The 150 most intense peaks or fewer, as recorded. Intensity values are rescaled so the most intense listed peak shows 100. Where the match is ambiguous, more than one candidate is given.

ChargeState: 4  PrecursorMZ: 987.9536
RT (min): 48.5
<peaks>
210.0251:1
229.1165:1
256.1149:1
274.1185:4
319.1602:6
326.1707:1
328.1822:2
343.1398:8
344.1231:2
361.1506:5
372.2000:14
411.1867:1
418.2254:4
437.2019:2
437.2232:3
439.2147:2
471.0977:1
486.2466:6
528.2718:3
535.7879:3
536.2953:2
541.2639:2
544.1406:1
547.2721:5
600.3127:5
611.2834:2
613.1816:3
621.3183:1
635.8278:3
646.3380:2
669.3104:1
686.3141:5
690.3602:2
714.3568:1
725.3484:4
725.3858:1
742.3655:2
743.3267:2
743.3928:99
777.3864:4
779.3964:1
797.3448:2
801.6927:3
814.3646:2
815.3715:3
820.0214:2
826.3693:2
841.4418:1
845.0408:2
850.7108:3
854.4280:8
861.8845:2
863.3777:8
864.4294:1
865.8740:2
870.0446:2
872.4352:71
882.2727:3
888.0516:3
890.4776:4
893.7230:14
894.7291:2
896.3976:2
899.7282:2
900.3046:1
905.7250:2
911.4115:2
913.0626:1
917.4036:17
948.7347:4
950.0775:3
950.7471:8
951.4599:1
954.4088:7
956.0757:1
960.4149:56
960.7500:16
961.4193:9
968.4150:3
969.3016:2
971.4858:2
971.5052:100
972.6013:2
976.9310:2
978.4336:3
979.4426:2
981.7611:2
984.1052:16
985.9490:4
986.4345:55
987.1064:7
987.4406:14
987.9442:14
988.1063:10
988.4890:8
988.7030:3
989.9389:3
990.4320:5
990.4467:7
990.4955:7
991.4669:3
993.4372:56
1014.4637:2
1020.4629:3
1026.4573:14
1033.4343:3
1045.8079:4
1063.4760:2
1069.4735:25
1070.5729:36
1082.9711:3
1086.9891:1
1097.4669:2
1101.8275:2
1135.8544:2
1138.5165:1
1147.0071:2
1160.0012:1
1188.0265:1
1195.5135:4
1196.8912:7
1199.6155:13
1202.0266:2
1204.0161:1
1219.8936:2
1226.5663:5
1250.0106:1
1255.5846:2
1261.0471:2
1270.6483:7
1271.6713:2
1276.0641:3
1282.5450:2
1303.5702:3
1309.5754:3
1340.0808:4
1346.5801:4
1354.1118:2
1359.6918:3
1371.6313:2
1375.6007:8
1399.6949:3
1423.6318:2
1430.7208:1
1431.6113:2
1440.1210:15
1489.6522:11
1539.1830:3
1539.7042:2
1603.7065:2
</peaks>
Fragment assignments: internal EV at 229.1165, b2 at 274.1185, y3 at 319.1602, internal PEV at 326.1707, b3-18 at 343.1398, b3 at 361.1506, y7^2+ at 372.2000, y4 at 418.2254, y10^2+ at 535.7879, y5 at 547.2721, y11^2+ at 600.3127, y12^2+ at 635.8278, y6 at 646.3380, b6 at 686.3141, y7-18 at 725.3858, y7 at 743.3928, b7-17 at 797.3448, b21^3+ at 801.6927, b7 at 814.3646, b22^3+ at 850.7108, y8-18 at 854.4280, y8 at 872.4352, b23^3+ at 893.7230, b24^3+ at 917.4036, b25^3+ at 960.4149, b25^3+ isotope at 960.7500, y9 at 971.5052, b26^3+ at 993.4372, b27^3+ at 1026.4573, y28^3+ at 1045.8079, b28^3+ at 1069.4735, y10 at 1070.5729, b19^2+ at 1086.9891, b29^3+ at 1101.8275, y32^3+ at 1196.8912, y11 at 1199.6155, b21^2+ at 1202.0266, y12 at 1270.6483, b23^2+ at 1340.0808, b24^2+ at 1375.6007, y13 at 1399.6949, b25-17^2+ at 1431.6113, b25^2+ at 1440.1210, b26^2+ at 1489.6522, b27^2+ at 1539.1830, b28^2+ at 1603.7065
Leading candidate: WSSPEVQPQQQQMAHSHDAETFEAEVVEPVEVDGK
Confidence in the match: 99%
Competing matches: n/a
PTMs: none
Molecular formula: C170H254N46O61S
Intensity explained: 64%
Measured neutral mass: 3947.785 Da

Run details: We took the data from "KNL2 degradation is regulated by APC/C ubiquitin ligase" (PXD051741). The analysed material came from Arabidopsis thaliana. Experimental condition: extract: IgG bead affinity purification, in-gel tryptic digest. Enzyme used for proteolysis: trypsin. Acquired on maXis.